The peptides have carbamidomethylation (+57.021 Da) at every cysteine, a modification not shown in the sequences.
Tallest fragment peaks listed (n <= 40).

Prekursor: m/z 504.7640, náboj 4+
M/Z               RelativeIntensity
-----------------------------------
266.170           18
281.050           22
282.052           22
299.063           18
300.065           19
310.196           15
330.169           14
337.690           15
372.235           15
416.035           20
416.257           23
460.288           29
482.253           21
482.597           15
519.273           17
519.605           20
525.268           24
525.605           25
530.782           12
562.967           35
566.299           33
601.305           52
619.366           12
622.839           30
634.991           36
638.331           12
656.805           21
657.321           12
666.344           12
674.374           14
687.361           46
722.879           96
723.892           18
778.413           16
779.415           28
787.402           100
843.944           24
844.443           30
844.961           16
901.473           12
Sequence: LTDLEAELAKEAQDASRR
Match confidence: 0.99
Formula: C83H142N26O32; Calculated monoisotopic mass: 2015.0283 Da; Backbone bonds with an ion: 9 of 17; Source protein: FHA domain/tetratricopeptide repeat protein (MXAN_2520, Q1D9D4); Protein positions: 474-491; Residues the ladder does not order: K10-R18
Identified fragments: 330.169 -> b3, 482.253 -> y13^3, 525.268 -> y14^3, 525.605 -> y14^3 13C, 530.782 -> y9^2, 562.967 -> y15^3, 566.299 -> y10^2, 601.305 -> y16^3, 622.839 -> y11^2, 634.991 -> y17^3, 687.361 -> y12^2, 722.879 -> y13^2, 787.402 -> y14^2, 843.944 -> y15^2, 844.443 -> y15^2 13C, 901.473 -> y16^2

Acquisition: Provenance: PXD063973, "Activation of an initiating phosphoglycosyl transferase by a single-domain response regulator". Organism: Myxococcus xanthus DK 1622. Sample conditions: strain: DK1622 background; material: cells. Proteolytic enzyme: trypsin. Precursors were fragmented using HCD; instrument: Orbitrap Exploris 480.